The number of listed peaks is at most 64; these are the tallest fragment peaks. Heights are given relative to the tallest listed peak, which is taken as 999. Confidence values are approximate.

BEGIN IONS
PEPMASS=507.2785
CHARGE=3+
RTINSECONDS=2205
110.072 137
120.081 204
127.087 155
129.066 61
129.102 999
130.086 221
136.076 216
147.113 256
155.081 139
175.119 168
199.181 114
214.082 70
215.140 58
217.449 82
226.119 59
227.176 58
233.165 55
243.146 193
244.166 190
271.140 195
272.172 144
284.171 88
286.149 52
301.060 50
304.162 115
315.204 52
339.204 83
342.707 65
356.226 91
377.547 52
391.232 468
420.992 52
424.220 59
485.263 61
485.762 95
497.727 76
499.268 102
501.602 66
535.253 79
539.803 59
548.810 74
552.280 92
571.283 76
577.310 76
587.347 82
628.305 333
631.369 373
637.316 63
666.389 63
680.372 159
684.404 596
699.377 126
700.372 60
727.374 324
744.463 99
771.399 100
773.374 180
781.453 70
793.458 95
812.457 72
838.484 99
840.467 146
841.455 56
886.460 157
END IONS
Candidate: GRDIEGVIKQYNK
Assignment confidence: 99%
Alternatives: -
Mods: none | Cleavages seen: 8 of 12 | From protein: Uridine-cytidine kinase-like 1 (Uckl1, Q91YL3) | Residues: 246-258 | Taxon: Mus musculus | Observed mass: 1518.814 Da | Residues the ladder does not order: G1-I4, Y11-N12
Assigned peaks:
147.113 → y_1
424.220 → y_3
552.280 → y_4
680.372 → y_5
793.458 → y_6
539.803 → y_9++
571.283 → b_5
286.149 → b_5++
628.305 → b_6
727.374 → b_7
840.467 → b_8
548.810 → b_10++
129.102 → y_1-H2O
130.086 → y_1-NH3
243.146 → y_2-H2O
535.253 → y_4-NH3
699.377 → a_7
501.602 → prec-NH3+++
136.076 → imm. Y

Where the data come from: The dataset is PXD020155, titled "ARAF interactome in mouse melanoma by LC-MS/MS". Sample species: Mus musculus. The digesting enzyme was trypsin. Measured on Q Exactive HF-X (HCD).